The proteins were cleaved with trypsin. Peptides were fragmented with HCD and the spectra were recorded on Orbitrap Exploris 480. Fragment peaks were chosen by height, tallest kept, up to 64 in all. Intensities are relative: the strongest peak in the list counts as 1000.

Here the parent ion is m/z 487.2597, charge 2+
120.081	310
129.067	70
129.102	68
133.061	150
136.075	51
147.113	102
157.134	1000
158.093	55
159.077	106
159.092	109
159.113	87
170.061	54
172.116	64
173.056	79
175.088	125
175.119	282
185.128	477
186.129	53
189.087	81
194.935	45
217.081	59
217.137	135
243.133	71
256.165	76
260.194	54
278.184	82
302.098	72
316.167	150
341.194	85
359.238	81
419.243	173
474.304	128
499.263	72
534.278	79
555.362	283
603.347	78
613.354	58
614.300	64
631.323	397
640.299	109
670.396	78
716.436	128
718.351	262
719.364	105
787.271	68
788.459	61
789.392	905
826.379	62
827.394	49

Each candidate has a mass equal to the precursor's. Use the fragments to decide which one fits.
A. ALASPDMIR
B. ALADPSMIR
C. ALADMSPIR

A = ALASPDMIR. For the b and y ions, the match counts are 8 for A, 6 for B and 5 for C.

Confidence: secure
Peak assignments: a2 157.134, y1-NH3 158.093, int(AS) 159.077, y1 175.119, b2 185.128, b3 256.165, y5^2+ 316.167, y3 419.243, y5-NH3 614.300, y5 631.323, y6 718.351, y7 789.392